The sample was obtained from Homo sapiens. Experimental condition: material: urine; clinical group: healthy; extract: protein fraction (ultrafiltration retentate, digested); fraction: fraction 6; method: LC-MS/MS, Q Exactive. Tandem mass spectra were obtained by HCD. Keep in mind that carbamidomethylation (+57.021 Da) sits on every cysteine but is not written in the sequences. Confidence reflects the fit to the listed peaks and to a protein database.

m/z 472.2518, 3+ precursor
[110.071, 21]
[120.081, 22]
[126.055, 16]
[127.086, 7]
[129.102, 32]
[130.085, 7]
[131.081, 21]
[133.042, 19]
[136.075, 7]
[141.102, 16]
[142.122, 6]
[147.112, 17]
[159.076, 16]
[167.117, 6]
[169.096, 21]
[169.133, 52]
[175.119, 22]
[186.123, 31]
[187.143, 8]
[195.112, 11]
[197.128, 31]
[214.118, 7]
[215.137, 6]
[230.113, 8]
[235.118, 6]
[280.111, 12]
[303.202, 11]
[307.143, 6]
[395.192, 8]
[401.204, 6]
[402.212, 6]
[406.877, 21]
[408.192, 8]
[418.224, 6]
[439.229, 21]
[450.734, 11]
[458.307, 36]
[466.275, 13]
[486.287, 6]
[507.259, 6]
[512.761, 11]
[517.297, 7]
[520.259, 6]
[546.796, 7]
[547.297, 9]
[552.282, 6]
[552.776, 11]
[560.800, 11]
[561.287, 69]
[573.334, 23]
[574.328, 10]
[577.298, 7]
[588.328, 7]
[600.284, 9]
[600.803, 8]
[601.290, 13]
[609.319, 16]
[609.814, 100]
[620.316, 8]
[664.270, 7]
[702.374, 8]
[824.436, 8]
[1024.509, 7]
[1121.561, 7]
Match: VPPPAENHN[+0.9840]GIIR
Conf.: almost certain
Could also be: nothing close
Modifications: deamidation on N9
Calculated monoisotopic mass: 1413.7365 Da
Mass error: -2.0 ppm
Cleavages seen: 8 of 12
Source protein: Roundabout homolog 4 (ROBO4, Q8WZ75)
Order taken from the database: A5-E6, N7-H8, G10-I12
Peak assignments: {"y(11)++": 609.814, "y(10)++": 561.287, "a(2)": 169.133, "y(4)": 458.307, "b(2)": 197.128, "y(5)": 573.334, "y(1)": 175.119, "int. PA": 169.096, "y(11)+++": 406.877, "y(12)+++": 439.229, "immonium H": 110.071, "int. PA-CO": 141.102, "y(10)-NH3++": 552.776, "int. PP": 195.112, "y(9)++": 512.761, "y(7)": 824.436, "y(11)-H2O++": 600.803, "int. PPAE": 395.192, "y(10)": 1121.561, "y(9)": 1024.509, "int. PAENHN[+0.9840]": 664.270, "y(10)-H2O++": 552.282, "int. PP-CO": 167.117}